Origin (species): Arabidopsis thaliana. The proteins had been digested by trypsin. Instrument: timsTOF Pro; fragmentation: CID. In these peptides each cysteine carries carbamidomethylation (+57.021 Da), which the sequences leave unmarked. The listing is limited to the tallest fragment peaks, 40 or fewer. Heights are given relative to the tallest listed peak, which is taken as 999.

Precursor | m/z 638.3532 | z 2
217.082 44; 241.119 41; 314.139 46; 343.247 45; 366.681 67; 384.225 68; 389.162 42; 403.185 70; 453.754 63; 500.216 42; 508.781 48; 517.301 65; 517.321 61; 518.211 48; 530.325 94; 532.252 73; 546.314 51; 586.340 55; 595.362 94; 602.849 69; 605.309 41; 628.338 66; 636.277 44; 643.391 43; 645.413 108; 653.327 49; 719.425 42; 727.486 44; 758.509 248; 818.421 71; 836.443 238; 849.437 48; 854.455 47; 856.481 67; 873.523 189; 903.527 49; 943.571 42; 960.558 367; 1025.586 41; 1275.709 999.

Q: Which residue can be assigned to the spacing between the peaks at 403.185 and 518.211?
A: gap=115.026; residue=aspartate (D); residue mass=115.027

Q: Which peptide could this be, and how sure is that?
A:
- SEVSDLKTQLR (confidence 99%)

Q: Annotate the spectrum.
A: 517.301 [y4]; 645.413 [y5]; 758.509 [y6]; 873.523 [y7]; 960.558 [y8]; 530.325 [y9++]; 217.082 [b2]; 403.185 [b4]; 518.211 [b5]; 856.481 [y7-NH3]

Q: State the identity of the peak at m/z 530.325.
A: The ion y9++ accounts for m/z 530.325: the last 9 residues (VSDLKTQLR), charge 2+.

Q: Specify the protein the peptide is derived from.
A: Beta-adaptin-like protein A (BETAA-AD, Q9LDK9), residues 20 to 30 (other genes whose proteins hold it: 2).